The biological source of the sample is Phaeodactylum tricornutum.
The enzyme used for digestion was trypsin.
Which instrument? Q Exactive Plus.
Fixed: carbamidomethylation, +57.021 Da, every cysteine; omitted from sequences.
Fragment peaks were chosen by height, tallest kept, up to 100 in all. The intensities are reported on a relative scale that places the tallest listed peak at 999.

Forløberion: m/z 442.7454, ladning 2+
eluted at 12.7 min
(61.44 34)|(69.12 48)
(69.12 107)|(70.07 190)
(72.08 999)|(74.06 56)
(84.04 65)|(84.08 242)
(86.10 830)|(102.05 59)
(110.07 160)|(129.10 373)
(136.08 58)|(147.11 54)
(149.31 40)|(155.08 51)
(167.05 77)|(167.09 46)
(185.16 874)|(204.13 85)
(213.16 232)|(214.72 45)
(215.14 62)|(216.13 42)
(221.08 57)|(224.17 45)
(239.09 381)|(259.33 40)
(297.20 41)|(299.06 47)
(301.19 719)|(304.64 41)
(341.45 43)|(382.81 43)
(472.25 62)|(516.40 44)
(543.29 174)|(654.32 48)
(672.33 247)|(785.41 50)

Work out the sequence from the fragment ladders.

The 2+ precursor ion, m/z 442.7454, has neutral mass 883.476 Da.

Starting from water plus a proton (19.018), the y series reads from the C-terminus:
y1 147.11: +128.09 = K
y2 204.13: +57.02 = G
y3 301.19: +97.06 = P
y5 472.25: +171.06 = a gap (could be G + N, in either order)
y6 543.29: +71.04 = A
y7 672.33: +129.04 = E
y8 785.41: +113.08 = L/I
Step from the final y ion to the whole peptide (MH+): 99.07 = V

Sequence with mass gaps: VLEA(171.06 Da)PGK. Any L could be I.

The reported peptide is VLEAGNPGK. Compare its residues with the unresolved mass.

171.06 Da is GN, whose residues add up to 171.064.
Calculated mass 883.476 Da; observed 883.476 Da.

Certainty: 99%
Marked peaks: 70.07: immonium P, 72.08: immonium V, 84.04: immonium E-H2O, 84.08: immonium K-NH3, 86.10: immonium L/I, 102.05: immonium E, 129.10: y1-H2O, 147.11: y1, 155.08: PG internal, 185.16: a2, 204.13: y2, 213.16: b2, 301.19: y3, 472.25: y5, 543.29: y6, 654.32: y7-H2O, 672.33: y7, 785.41: y8